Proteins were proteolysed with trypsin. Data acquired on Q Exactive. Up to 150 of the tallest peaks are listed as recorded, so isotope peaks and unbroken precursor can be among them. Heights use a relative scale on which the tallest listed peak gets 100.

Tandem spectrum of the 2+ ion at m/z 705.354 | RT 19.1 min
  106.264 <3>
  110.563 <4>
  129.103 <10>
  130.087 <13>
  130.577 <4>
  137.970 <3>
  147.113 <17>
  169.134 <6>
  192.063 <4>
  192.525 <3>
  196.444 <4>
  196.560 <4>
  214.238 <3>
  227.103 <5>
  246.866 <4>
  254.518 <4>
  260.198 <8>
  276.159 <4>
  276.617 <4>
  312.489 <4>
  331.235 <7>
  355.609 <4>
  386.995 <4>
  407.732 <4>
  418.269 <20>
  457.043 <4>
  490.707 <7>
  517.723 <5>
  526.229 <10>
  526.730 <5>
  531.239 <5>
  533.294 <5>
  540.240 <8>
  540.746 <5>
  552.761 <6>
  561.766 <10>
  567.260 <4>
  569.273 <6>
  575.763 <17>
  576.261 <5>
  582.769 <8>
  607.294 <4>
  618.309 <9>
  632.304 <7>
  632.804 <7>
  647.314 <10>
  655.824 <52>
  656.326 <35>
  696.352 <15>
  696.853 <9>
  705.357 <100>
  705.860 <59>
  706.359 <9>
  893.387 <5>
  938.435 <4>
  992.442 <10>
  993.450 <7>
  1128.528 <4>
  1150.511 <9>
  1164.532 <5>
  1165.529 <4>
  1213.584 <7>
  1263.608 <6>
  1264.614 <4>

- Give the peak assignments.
    147.11 y(1) +K
  260.20 y(2) +L
  331.24 y(3) +A
  418.27 y(4) +S
  533.29 y(5) +D
  1213.58 y(10)
  607.29 y(10)(2+)
  655.82 y(11)(2+) +P
  992.44 b(8)
  540.24 b(9)(2+) +S
  1150.51 b(10) +A
  575.76 b(10)(2+)
  1263.61 b(11) +L
  632.30 b(11)(2+)
  129.10 y(1)-H2O
  130.09 y(1)-NH3
  647.31 y(11)-NH3(2+)
  531.24 b(9)-H2O(2+)
  169.13 a(2)
  696.35 precursor-H2O(2+)
  705.36 precursor(2+)
  227.10 int PE
  540.75 b(9)(2+) 13C
  576.26 b(10)(2+) 13C
  632.80 b(11)(2+) 13C
  656.33 y(11)(2+) 13C
  696.85 precursor-H2O(2+) 13C
  705.86 precursor(2+) 13C
  706.36 precursor(2+) 13C2
  993.45 b(8) 13C
  1264.61 b(11) 13C

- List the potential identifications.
  1. VPEEERHDSALK (0.99)